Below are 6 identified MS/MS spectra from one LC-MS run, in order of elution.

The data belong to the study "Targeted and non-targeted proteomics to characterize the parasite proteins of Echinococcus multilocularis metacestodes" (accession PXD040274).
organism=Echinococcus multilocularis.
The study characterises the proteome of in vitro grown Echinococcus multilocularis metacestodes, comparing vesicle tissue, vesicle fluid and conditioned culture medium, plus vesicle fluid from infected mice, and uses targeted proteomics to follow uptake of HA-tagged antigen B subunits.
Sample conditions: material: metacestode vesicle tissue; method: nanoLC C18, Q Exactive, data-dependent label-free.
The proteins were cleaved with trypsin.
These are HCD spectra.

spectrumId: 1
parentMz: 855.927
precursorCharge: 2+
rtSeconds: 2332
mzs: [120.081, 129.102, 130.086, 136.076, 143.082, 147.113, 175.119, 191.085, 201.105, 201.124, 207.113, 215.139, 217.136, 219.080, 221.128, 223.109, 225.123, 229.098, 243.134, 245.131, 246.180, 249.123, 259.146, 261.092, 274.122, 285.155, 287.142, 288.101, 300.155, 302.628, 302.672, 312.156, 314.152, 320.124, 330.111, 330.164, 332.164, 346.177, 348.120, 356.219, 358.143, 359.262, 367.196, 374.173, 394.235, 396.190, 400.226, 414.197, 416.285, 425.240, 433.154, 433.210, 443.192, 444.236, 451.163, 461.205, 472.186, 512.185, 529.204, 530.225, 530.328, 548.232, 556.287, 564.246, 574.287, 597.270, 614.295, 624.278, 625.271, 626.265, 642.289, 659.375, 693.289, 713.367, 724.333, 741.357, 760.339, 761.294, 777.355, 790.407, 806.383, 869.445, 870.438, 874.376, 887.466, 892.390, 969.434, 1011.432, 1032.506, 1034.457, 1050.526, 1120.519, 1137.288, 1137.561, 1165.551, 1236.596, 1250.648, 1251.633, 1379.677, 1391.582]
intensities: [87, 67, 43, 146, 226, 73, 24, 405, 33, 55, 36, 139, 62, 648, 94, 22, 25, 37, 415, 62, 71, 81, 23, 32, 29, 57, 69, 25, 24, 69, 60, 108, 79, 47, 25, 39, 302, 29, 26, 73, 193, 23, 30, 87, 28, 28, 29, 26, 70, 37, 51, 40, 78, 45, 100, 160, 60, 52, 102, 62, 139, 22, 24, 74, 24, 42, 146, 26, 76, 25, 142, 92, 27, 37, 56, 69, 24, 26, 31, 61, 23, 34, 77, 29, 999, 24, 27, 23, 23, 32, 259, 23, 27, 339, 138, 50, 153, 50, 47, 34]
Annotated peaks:
129.102  y(1)-H2O
130.086  y(1)-NH3
136.076  Imm-Y
147.113  y(1)
191.085  a(2)
201.105  int(PM-CO)
201.124  int(LS)
215.139  int(LE-CO)
217.136  int(ML-CO)
219.080  b(2)
225.123  int(LE-H2O)
229.098  int(PM)
243.134  int(LE)
245.131  int(ML)
246.180  y(2)
261.092  int(ME)
285.155  int(NGI)
312.156  int(ELS-H2O)
314.152  b(3)-H2O
330.164  int(ELS)
332.164  b(3)
356.219  int(LEL)
358.143  int(PME)
359.262  y(3)
374.173  int(MLE)
414.197  int(ENGI)
416.285  y(4)
433.210  a(4)
443.192  b(4)-H2O
444.236  y(8)++
461.205  b(4)
472.186  int(PMEN)
529.204  int(PMENG)
530.328  y(5)
556.287  b(5)-H2O
574.287  b(5)
642.289  int(PMENGI)
659.375  y(6)
790.407  y(7)
806.383  b(7)-H2O
869.445  y(8)-H2O
870.438  y(8)-NH3
887.466  y(8)
1032.506  y(9)-H2O
1034.457  b(9)-H2O
1050.526  y(9)
1120.519  y(10)-NH3
1137.561  y(10)
1250.648  y(11)
1379.677  y(12)
What it could be:
1. SMLELSYPMENGIVK (prob. 99%)
Elemental formula: C75H123N17O24S2 | Share of listed intensity explained: 72%

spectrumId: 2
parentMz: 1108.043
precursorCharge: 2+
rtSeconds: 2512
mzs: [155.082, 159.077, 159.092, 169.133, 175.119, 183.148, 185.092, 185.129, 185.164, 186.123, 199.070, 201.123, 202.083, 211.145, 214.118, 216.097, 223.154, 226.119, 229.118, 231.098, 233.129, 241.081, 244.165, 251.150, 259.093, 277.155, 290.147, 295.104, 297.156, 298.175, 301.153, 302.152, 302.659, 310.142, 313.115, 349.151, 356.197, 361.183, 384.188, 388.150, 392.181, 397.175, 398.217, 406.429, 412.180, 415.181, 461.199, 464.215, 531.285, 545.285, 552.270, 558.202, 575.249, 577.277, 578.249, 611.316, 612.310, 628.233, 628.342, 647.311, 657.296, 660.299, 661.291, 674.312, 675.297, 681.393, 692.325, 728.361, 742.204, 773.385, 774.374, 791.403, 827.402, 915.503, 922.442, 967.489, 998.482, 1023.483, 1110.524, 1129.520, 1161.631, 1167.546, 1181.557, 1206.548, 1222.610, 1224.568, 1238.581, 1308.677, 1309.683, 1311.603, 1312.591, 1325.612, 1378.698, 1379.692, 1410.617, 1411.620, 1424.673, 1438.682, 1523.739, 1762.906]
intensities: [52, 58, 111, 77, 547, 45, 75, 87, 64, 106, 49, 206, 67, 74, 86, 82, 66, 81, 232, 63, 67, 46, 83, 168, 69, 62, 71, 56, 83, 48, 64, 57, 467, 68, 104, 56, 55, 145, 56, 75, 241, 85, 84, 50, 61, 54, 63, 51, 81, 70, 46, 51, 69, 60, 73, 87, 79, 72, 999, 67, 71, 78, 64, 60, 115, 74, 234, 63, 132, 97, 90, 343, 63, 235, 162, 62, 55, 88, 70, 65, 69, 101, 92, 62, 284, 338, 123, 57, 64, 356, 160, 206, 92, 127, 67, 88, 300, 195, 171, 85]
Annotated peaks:
155.082  int(PG)
175.119  y(1)
185.129  int(IA)
186.123  int(NV-CO)
201.123  a(2)
202.083  int(SN)
214.118  int(NV)
229.118  b(2)
277.155  int(LY)
290.147  y(2)
301.153  int(SNV)
361.183  y(3)
392.181  b(3)
461.199  b(4)-H2O
464.215  int(YSNV)
531.285  y(5)
575.249  b(5)-H2O
611.316  y(6)-NH3
628.342  y(6)
674.312  b(6)-H2O
675.297  b(6)-NH3
692.325  b(6)
773.385  b(7)-H2O
774.374  b(7)-NH3
922.442  y(8)
1023.483  y(9)
1110.524  y(10)
1167.546  y(11)
1206.548  y(12)-H2O
1224.568  y(12)
1311.603  y(13)
1424.673  b(14)
1523.739  y(15)
What it could be:
1. DLYSNVVLSGGSTMYPGIADR (prob. 99%)
Elemental formula: C96H151N25O33S | Share of listed intensity explained: 47%

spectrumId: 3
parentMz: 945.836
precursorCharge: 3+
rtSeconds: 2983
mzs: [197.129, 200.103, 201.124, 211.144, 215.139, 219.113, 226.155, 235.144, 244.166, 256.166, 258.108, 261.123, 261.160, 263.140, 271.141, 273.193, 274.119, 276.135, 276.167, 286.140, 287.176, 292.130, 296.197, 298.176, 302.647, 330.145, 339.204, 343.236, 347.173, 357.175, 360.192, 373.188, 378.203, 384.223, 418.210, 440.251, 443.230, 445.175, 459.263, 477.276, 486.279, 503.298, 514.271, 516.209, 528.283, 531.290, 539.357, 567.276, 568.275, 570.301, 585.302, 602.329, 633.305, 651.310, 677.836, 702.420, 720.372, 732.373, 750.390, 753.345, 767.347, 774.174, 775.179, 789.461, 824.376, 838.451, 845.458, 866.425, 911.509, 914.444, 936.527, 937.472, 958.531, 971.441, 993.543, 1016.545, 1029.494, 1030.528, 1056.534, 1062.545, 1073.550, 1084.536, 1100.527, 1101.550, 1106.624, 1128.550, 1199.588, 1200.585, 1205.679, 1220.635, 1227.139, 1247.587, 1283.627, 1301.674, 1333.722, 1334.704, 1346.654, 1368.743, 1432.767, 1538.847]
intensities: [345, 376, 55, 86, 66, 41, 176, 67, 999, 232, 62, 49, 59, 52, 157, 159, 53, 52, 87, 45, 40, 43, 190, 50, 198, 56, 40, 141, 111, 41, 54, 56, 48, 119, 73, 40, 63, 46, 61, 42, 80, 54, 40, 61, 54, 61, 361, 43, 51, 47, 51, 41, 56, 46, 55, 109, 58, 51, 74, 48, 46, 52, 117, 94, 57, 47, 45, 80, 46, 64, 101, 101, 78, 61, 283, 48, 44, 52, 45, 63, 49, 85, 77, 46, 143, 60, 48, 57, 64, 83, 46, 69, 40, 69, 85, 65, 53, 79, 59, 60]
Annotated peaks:
226.155  y(2)-H2O
244.166  y(2)
256.166  b(3)
258.108  int(ADA)
271.141  int(AAQ)
274.119  int(GFS-H2O)
292.130  int(GFS)
296.197  int(PVV)
343.236  y(3)
347.173  int(AQF)
360.192  int(YPV)
373.188  int(MLQ)
384.223  b(4)
418.210  int(AAQF)
459.263  int(YPVV)
503.298  a(5)
514.271  b(5)-NH3
531.290  b(5)
539.357  y(5)
585.302  b(6)-NH3
602.329  b(6)
677.836  b(13)++
702.420  y(6)
789.461  y(7)
838.451  y(15)++
936.527  y(8)
993.543  y(9)
1106.624  y(10)
1205.679  y(11)
1368.743  y(12)
1538.847  y(14)
What it could be:
1. LAAQFADAMLQHGIYVIGFSYPVVPK (prob. 99%)
Elemental formula: C135H203N31O34S | Share of listed intensity explained: 46%

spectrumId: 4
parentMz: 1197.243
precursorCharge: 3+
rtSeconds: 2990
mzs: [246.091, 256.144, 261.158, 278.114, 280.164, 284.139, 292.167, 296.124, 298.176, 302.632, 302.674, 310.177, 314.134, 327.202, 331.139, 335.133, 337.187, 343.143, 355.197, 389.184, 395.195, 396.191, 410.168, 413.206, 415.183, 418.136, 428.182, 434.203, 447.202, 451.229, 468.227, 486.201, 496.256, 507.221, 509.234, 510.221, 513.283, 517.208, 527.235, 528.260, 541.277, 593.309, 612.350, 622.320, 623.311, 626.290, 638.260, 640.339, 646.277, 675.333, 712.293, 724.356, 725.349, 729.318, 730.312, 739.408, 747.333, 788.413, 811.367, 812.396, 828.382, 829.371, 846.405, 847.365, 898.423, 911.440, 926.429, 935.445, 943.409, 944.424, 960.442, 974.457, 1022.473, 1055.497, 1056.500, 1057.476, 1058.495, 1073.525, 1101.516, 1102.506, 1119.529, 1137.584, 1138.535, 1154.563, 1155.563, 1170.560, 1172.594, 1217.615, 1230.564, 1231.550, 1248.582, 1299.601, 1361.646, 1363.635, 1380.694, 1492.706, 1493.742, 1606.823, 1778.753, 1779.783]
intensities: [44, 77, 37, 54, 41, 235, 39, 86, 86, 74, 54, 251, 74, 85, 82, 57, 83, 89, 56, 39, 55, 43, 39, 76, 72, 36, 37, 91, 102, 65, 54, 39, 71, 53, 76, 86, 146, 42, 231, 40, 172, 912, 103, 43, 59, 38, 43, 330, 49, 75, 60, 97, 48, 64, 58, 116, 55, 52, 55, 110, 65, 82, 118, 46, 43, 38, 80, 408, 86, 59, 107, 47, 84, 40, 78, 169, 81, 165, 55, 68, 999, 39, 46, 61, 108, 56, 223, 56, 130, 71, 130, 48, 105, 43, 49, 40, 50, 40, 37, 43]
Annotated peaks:
246.091  int(NM)
256.144  int(PW-CO)
278.114  int(YN)
280.164  int(PIS-H2O)
284.139  int(PW)
292.167  a(3)
296.124  int(PDT-H2O)
298.176  int(PIS)
310.177  y(2)
314.134  int(PDT)
327.202  int(VNI)
331.139  int(SGW)
335.133  int(GYN)
343.143  int(PNM)
355.197  int(PISG)
396.191  int(PSPN)
413.206  int(PDTV)
415.183  int(MPW)
418.136  int(GDNM)
434.203  b(4)
447.202  int(PWY)
468.227  y(7)++
496.256  y(3)
541.277  int(PISGW)
593.309  y(4)
646.277  b(6)
724.356  y(5)
729.318  b(7)-H2O
730.312  b(7)-NH3
747.333  b(7)
828.382  b(8)-H2O
829.371  b(8)-NH3
846.405  b(8)
935.445  y(7)
943.409  b(9)-NH3
960.442  b(9)
1022.473  y(8)
1056.500  b(10)-NH3
1073.525  b(10)
1101.516  y(9)-H2O
1102.506  y(9)-NH3
1119.529  y(9)
1155.563  b(11)-NH3
1172.594  b(11)
1230.564  y(10)-H2O
1231.550  y(10)-NH3
1248.582  y(10)
1361.646  y(11)
1492.706  y(12)
What it could be:
1. VGYNPDTVNIVPISGWVGDNMLEPSPNMPWYK (prob. 99%)
Elemental formula: C164H241N39O48S2 | Share of listed intensity explained: 65%

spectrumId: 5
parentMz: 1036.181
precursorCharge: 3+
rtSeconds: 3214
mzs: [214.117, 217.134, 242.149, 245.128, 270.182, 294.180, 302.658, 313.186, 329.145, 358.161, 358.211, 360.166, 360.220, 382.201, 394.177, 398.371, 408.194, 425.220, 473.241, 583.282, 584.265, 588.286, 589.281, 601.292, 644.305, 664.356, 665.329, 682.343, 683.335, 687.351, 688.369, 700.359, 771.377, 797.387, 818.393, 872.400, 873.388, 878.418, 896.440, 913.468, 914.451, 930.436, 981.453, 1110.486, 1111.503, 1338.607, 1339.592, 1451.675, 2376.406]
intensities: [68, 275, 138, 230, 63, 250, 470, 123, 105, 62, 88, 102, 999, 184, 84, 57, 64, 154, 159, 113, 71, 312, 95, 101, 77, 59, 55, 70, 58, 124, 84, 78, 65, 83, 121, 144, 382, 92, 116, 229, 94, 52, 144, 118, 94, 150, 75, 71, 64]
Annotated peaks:
242.149  b(3)
270.182  int(VVA)
294.180  y(2)
313.186  b(4)
329.145  int(VND)
358.161  int(DLE)
358.211  int(PFI)
394.177  int(YMV)
408.194  y(3)-NH3
425.220  y(3)
473.241  int(DPFI)
583.282  b(7)-H2O
584.265  b(7)-NH3
588.286  y(4)
601.292  b(7)
682.343  b(8)-H2O
683.335  b(8)-NH3
687.351  y(5)
700.359  b(8)
818.393  y(6)
896.440  b(10)-NH3
913.468  b(10)
981.453  y(7)
1110.486  y(8)
1338.607  y(10)
What it could be:
1. AAVASNSVNVVAVNDPFIDLEYMVYMFK (prob. 99%)
Elemental formula: C142H216N32O42S2 | Share of listed intensity explained: 44%

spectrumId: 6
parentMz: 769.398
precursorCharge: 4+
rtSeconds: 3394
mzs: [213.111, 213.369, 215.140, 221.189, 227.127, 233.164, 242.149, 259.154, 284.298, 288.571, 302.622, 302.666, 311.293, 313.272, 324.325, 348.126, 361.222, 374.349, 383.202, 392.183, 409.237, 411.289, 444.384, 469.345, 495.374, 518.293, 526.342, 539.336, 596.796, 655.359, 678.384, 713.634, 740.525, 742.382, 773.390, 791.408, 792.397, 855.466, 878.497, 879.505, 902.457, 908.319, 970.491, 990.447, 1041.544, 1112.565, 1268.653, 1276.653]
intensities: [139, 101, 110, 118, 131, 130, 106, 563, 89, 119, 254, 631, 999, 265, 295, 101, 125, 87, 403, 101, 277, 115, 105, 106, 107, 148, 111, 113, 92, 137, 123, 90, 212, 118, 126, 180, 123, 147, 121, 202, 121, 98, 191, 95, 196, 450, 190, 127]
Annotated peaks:
242.149  int(VAA)
392.183  int(LYD)
518.293  y(4)
655.359  y(5)
742.382  y(6)
773.390  b(7)-H2O
855.466  y(7)
970.491  y(8)
1041.544  y(9)
1112.565  y(10)
1268.653  y(12)
What it could be:
1. QSLFVSEIALYDIANAAGVAADLSHIETR (prob. 90%)
Elemental formula: C136H216N36O45 | Share of listed intensity explained: 21%